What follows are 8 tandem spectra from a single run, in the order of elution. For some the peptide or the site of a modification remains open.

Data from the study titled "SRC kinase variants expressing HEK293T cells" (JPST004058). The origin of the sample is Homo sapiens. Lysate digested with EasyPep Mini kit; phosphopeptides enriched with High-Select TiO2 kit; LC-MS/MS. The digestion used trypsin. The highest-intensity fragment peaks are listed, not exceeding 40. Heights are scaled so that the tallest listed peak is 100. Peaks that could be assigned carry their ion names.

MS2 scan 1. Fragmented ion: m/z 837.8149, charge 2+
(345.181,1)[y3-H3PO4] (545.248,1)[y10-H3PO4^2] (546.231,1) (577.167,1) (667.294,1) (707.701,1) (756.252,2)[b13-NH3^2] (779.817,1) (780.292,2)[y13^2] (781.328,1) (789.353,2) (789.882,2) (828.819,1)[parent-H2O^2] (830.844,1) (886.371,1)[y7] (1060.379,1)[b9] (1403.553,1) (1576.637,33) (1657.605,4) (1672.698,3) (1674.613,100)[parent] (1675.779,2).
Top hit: DEENGEDRDTAS(+79.97)EK
Assignment confidence: 75%
Also possible: DEENGEDRDT(+79.97)ASEK, 15%
The doubt is over which residue is modified.

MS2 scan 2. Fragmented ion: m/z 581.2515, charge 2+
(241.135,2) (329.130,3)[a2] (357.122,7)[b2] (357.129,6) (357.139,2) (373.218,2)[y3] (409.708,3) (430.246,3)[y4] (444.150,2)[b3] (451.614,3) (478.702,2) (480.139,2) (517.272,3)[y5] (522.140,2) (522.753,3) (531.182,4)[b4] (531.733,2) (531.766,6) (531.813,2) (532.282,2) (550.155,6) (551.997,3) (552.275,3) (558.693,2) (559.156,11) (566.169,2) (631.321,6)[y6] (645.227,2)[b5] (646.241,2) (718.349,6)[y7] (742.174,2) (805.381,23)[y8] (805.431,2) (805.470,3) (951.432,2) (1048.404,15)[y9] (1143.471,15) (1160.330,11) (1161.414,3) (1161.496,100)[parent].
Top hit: IY(+79.97)SSNSGPTR
Assignment confidence: 99%
Also possible: nothing close
Molecular formula: C45H73N14O20P
Monoisotopic mass: 1160.4863 Da
Share of listed intensity explained: 63%

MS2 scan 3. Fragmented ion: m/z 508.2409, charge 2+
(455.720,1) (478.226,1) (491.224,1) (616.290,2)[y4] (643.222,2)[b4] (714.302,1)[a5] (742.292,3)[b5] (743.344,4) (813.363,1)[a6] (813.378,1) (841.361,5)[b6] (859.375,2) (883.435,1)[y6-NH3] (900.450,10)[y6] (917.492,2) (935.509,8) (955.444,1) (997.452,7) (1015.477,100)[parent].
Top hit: DRQY(+79.97)VVR
Assignment confidence: 90%
Also possible: nothing close
Molecular formula: C40H67N14O15P
Monoisotopic mass: 1014.4648 Da
Share of listed intensity explained: 82%

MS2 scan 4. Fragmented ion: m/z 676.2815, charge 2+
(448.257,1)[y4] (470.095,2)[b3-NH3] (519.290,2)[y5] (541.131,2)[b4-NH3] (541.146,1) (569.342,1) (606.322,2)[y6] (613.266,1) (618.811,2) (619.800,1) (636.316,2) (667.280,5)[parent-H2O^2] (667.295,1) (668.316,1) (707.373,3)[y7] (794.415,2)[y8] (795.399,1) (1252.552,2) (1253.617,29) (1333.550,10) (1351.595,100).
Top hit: QDY(+79.97)ASTSASVSR
Assignment confidence: 90%
Also possible: nothing close
Molecular formula: C51H83N16O25P
Monoisotopic mass: 1350.5453 Da
Share of listed intensity explained: 11%

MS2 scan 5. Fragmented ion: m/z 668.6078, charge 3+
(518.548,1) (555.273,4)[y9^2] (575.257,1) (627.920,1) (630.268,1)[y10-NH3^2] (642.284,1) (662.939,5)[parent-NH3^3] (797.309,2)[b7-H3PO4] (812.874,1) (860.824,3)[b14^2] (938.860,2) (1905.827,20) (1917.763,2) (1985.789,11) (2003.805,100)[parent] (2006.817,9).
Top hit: S(+79.97)PYGSRS(+79.97)PFEHSVEHK
Assignment confidence: 25%
Also possible: S(+79.97)PY(+79.97)GSRSPFEHSVEHK, 10%; SPY(+79.97)GSRS(+79.97)PFEHSVEHK, 10%; S(+79.97)PYGS(+79.97)RSPFEHSVEHK, 5%
The doubt is over which residue is modified.

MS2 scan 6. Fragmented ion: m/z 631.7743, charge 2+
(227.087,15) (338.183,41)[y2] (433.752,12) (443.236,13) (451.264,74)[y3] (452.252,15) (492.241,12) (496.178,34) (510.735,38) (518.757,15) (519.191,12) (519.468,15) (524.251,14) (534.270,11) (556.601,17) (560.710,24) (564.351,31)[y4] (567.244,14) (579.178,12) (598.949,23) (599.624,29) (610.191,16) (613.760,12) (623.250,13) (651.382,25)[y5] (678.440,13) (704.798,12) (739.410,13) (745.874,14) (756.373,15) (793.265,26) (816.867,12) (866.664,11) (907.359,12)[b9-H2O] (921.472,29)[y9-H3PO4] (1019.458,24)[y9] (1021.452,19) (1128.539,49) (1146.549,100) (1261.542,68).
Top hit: ENGGS(+79.97)SSILYR
Assignment confidence: 75%
Also possible: ENGGSS(+79.97)SILYR, 25%
The doubt is over which residue is modified.

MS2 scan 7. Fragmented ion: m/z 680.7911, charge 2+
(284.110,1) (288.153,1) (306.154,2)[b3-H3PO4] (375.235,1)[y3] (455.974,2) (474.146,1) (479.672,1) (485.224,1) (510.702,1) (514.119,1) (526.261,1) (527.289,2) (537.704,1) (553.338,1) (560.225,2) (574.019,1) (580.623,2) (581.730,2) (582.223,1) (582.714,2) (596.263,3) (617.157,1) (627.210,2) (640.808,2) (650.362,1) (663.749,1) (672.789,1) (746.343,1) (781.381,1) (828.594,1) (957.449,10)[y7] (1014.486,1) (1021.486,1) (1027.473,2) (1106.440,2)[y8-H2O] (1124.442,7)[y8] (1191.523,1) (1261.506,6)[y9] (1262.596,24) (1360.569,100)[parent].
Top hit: VHS(+79.97)PY(+79.97)EISIR
Assignment confidence: 90%
Also possible: nothing close
Molecular formula: C54H87N15O22P2
Monoisotopic mass: 1359.5625 Da
Share of listed intensity explained: 65%

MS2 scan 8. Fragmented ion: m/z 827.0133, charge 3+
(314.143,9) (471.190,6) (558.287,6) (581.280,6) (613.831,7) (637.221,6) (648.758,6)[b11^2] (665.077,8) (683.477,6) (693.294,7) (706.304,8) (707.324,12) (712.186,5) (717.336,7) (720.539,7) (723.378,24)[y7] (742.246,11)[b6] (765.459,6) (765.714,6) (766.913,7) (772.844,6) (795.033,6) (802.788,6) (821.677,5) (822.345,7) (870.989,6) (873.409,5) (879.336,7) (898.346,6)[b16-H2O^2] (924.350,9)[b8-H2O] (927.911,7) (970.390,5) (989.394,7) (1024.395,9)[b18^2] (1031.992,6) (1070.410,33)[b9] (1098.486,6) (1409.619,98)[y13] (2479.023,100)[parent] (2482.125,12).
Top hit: SRS(+79.97)ESDLSQPESDEEGYALSGR
Assignment confidence: 25%
Also possible: SRSES(+79.97)DLSQPESDEEGYALSGR, 20%; S(+79.97)RSESDLSQPESDEEGYALSGR, 15%
The doubt is over which residue is modified.